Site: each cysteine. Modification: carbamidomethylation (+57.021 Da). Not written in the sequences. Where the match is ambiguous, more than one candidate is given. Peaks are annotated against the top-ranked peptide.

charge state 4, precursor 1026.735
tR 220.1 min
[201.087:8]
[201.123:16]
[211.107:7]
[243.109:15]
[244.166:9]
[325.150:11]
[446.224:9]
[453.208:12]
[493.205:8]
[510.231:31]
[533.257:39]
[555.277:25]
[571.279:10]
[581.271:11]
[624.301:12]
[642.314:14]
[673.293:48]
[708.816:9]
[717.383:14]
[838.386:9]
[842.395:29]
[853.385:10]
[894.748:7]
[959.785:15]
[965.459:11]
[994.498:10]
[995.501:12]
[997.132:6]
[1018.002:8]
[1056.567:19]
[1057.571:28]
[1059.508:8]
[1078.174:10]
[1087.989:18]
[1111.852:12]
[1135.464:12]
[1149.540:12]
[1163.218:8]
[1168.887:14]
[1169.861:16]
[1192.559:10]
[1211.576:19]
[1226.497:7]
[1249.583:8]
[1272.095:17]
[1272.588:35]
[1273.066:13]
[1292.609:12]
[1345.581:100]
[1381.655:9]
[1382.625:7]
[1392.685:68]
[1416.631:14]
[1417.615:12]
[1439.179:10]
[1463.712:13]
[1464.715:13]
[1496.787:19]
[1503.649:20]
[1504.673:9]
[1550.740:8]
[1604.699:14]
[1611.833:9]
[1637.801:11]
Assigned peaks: y4^3+ at 201.087 | y8 at 1135.464 | y10 +PL at 1345.581 | y10^2+ at 673.293 | y11 +A at 1416.631 | y11^2+ at 708.816 | y12 +S at 1503.649 | y13 +T at 1604.699 | y14^2+ +A at 838.386 | y19^2+ at 1087.989 | y23^2+ at 1272.095 | y30^3+ at 1078.174 | y31^3+ +T at 1111.852 | y33^3+ +GN at 1168.887 | y34^3+ +A at 1192.559 | y35^3+ +G at 1211.576 | y25-NH3^2+ at 1381.655 | y28-H2O^2+ at 1550.740 | b2-H2O at 211.107 | b4-H2O at 325.150 | b5-H2O at 453.208 | b6-H2O at 510.231 | b7-H2O at 581.271 | b10-H2O at 853.385 | b25-NH3^2+ at 1149.540 | a2 at 201.123 | internal-GGQ at 243.109 | y23^2+ iso1 at 1272.588
Candidate: EVGGQGAGNTGGLEPVHPASLPDSSLATSAPLCCTLCHER isolated at M+1
Chance of being right: 0.90
Modified residues: only the fixed ones; Chemical formula: C169H272N52O61S3; Calculated monoisotopic mass: 4101.8943 Da; Matched intensity: 49%; Observed mass: 4102.911 Da (M+1 peak); Residues the ladder does not order: E1-Q5, G8-N9, G11-H17, P18-L21, P22-L26, P31-L32, C33-L36, C37-R40

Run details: In terms of species, the sample is from Homo sapiens. Recorded for this sample: material: cell lysate tryptic digest; method: 1D RP UHPLC-MS/MS, 480 min gradient. Protease for the digest: trypsin. The experiment used HCD for fragmentation.